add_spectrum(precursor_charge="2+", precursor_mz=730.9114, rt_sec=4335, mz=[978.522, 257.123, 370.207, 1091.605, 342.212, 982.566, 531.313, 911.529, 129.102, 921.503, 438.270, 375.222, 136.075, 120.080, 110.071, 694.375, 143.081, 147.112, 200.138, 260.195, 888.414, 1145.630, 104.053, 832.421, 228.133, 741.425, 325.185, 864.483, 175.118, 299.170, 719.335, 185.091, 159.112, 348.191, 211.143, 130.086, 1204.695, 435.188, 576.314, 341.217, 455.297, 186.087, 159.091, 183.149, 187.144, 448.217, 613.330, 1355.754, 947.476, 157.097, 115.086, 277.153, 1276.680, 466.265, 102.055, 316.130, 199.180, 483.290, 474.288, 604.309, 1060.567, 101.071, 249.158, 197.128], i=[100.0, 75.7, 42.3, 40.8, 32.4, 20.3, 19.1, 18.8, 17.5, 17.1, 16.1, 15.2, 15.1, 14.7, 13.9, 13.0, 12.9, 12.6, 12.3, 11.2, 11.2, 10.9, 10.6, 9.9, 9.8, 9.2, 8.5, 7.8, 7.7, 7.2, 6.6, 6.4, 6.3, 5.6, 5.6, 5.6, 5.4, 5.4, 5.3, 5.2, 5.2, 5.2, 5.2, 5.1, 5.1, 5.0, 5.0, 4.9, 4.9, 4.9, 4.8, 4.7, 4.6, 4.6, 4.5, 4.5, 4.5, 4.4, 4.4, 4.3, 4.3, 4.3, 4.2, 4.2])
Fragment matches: 978.522 y10 | 257.123 b3 | 370.207 b4 | 1091.605 y11 | 342.212 a4 | 531.313 y5 | 129.102 y1-H2O | 921.503 y9 | 375.222 y3 | 136.075 imm Y | 694.375 y6 | 143.081 b2 | 147.112 y1 | 200.138 internal NL-CO | 260.195 y2 | 228.133 internal NL | 864.483 y8 | 299.170 internal ANL | 130.086 y1-NH3 | 1204.695 y12 | 435.188 internal YGVD | 341.217 internal NLI | 455.297 a5 | 186.087 internal AN | 157.097 internal GV | 115.086 a2 | 277.153 internal LY | 466.265 b5-NH3 | 483.290 b5 | 474.288 y4 | 249.158 internal LY-CO
Peptide: AANLIGGGLYGVDLK
Estimated probability: 0.99
Formula: C66H109N17O20
Calculated monoisotopic mass: 1459.8035 Da
Precursor mass error: +3.3 ppm
Explained intensity: 67%
Cleavages seen: 12 of 14
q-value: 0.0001
Neutral mass: 1459.808 Da
Residues whose order the peaks leave open: G8-L9

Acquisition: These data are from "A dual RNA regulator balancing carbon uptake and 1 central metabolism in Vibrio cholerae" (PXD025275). The analysed material came from Vibrio cholerae O1 biovar El Tor str. N16961. Co-immunoprecipitation proteomics to identify proteins binding the small protein VcdP in Vibrio cholerae. Wild-type cells carrying an empty vector control or a SPA-tagged VcdP over-expression plasmid were pulled down with anti-FLAG antibody, in three replicates each. Recorded for this sample: material: cell lysate immunoprecipitate; genotype: wild type with SPA-tagged vcdP over-expression plasmid; treatment: anti-FLAG pull-down; medium: LB; time: mid-log phase. Proteins were subjected to digestion with trypsin. Acquired on Q Exactive Plus with HCD.